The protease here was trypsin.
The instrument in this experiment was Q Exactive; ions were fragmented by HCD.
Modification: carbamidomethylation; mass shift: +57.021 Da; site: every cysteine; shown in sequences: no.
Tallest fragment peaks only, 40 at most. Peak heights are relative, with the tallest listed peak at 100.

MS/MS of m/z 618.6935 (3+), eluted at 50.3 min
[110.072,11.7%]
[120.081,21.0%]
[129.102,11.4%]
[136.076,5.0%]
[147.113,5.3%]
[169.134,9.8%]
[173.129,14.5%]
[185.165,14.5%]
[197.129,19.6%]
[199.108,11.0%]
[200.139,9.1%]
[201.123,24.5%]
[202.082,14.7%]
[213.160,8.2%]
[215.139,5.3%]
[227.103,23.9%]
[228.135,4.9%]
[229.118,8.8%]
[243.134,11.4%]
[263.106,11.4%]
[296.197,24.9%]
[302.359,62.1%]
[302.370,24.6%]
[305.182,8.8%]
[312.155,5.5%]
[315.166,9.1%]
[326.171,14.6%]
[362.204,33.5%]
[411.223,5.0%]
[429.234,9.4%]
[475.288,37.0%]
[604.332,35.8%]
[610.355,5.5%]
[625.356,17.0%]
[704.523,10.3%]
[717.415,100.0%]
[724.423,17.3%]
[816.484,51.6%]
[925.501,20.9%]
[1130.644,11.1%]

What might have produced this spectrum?
ISLDPVVSNLVLEIGGTK
Estimated confidence: near certain

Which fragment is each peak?
  129.10 y1-H2O
  147.11 y1
  169.13 internal PV-CO
  173.13 a2
  185.17 internal LV-CO
  197.13 internal PV
  200.14 internal NL-CO
  201.12 b2
  202.08 internal SN
  213.16 internal LV
  215.14 internal LE-CO
  228.14 internal NL
  229.12 internal LD
  243.13 internal LE
  296.20 b3-H2O
  305.18 y3
  312.16 internal DPV
  315.17 internal SNL
  326.17 internal LDP
  362.20 y4
  411.22 b4-H2O
  429.23 b4
  475.29 y5
  604.33 y6
  610.36 internal PVVSNL
  625.36 b6
  717.42 y7
  724.42 b7
  816.48 y8
  925.50 b9
  1130.64 y11